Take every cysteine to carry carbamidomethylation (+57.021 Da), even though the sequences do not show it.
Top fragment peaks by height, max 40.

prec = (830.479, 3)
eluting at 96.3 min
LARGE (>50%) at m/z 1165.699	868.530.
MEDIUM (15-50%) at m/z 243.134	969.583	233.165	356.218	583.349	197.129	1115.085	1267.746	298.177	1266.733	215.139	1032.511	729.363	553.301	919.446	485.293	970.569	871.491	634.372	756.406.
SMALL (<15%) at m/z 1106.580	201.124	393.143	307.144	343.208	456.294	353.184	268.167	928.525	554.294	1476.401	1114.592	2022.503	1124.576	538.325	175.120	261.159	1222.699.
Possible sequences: {"ELILSSEPSPAVTPVTPTTLIAPR": "probable"}
Modified residues: none
Formula: C112H189N27O36
Theoretical neutral mass: 2488.3789 Da
Species: Mus musculus
Observed mass: 2488.415 Da
Peak annotations:
175.120  y1
343.208  y3
456.294  y4
868.530  y8
969.583  y9
485.293  y9++
1165.699  y11
583.349  y11++
1266.733  y12
243.134  b2
356.218  b3
1124.576  b11
538.325  b5-H2O
1106.580  b11-H2O
215.139  a2
197.129  internal PV
201.124  internal LS
268.167  internal PAV
298.177  internal VTP
353.184  internal PSPA
553.301  internal PSPAVT
1267.746  y12 13C

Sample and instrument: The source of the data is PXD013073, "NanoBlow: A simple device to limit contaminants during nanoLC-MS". Organism: Mus musculus. The protease used was trypsin. Fragmentation was carried out by HCD, with Q Exactive as the instrument.